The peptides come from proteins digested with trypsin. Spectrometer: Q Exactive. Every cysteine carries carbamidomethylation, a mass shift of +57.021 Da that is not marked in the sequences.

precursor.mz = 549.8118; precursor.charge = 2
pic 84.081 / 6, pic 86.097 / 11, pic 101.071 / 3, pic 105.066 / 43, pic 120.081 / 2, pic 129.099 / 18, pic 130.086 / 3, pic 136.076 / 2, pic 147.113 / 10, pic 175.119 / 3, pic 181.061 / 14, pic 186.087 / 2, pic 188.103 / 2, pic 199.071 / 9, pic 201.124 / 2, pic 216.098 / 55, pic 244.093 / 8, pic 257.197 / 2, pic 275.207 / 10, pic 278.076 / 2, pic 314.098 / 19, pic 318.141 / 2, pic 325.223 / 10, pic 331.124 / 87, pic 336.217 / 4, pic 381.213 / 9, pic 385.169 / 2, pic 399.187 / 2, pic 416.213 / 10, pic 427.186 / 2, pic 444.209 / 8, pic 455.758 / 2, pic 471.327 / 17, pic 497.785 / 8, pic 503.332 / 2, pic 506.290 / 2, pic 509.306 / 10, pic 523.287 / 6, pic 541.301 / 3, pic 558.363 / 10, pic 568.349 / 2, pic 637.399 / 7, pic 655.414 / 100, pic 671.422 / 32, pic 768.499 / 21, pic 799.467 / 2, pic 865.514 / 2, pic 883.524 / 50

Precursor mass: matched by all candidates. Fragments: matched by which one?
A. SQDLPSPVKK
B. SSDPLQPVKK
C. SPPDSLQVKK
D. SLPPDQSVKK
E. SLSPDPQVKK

A; SQDLPSPVKK.

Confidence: confident, 99%
Ion assignments:
  84.08 K-NH3 immonium
  86.10 L/I immonium
  101.07 Q immonium
  130.09 y1-NH3
  147.11 y1
  188.10 a2
  199.07 b2-NH3
  216.10 b2
  244.09 int QD
  257.20 y2-H2O
  275.21 y2
  314.10 b3-NH3
  325.22 int PVK
  331.12 b3
  381.21 int PSPV
  416.21 a4
  427.19 b4-NH3
  444.21 b4
  471.33 y4
  497.79 y9-NH3++
  506.29 y9++
  509.31 int PSPVK
  541.30 precursor-NH3++
  558.36 y5
  637.40 y6-H2O
  655.41 y6
  768.50 y7
  865.51 y8-H2O
  883.52 y8